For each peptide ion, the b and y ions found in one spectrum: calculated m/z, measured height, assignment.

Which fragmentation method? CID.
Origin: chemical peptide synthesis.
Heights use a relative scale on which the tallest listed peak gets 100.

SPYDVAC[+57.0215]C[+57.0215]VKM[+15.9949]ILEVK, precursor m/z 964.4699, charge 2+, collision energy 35
463.182	29	b4
488.308	29	y4
562.251	43	b5
601.392	29	y5
633.288	29	b6
648.330	14	y10^2+
664.278	14	b11^2+
720.820	29	b12^2+
733.382	57	y12^2+
748.427	43	y6
777.362	29	b13^2+
790.896	43	y13^2+
793.319	14	b7
841.883	71	b14^2+
872.428	43	y14^2+
876.522	57	y7
891.417	57	b15^2+
920.954	100	y15^2+
1052.418	57	b9
1135.621	43	y9
1180.513	29	b10
1295.652	71	y10
1327.548	14	b11
1366.689	71	y11
1440.632	29	b12
1465.758	14	y12
1553.716	43	b13
1580.784	14	y13
1682.759	57	b14
1781.827	29	b15

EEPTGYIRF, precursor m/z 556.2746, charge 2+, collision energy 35
166.086	3	y1
259.092	7	b2
322.187	21	y2
427.232	100	y7^2+
435.271	39	y3
473.735	7	b8^2+
514.214	1	b5
598.335	7	y4
655.356	11	y5
756.404	2	y6
790.362	1	b7
853.457	22	y7
946.463	2	b8

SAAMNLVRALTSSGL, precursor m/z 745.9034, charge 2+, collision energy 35
230.114	1	b3
276.155	10	y3
361.154	2	b4
363.187	19	y4
457.747	4	b9^2+
464.235	44	y5
475.197	2	b5
508.809	2	y10^2+
514.289	10	b10^2+
564.813	20	b11^2+
565.830	5	y11^2+
577.319	10	y6
588.281	8	b6
608.329	7	b12^2+
631.350	18	y12^2+
648.356	10	y7
651.845	5	b13^2+
666.869	14	y13^2+
680.356	85	b14^2+
687.349	10	b7
702.387	11	y14^2+
804.457	16	y8
843.451	15	b8
903.526	14	y9
914.488	13	b9
1016.610	3	y10
1027.572	100	b10
1128.619	54	b11
1130.653	13	y11
1215.651	22	b12
1261.693	4	y12
1302.683	1	b13
1359.705	1	b14

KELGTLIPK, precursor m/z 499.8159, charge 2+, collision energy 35
147.113	4	y1
244.166	84	y2
258.145	5	b2
286.194	2	y5^2+
314.705	2	y6^2+
357.250	7	y3
371.229	10	b3
378.237	12	b7^2+
426.763	3	b8^2+
428.250	3	b4
435.768	6	y8^2+
470.334	8	y4
529.298	2	b5
571.381	3	y5
628.403	24	y6
642.382	9	b6
741.487	52	y7
755.466	100	b7
852.519	9	b8
870.529	72	y8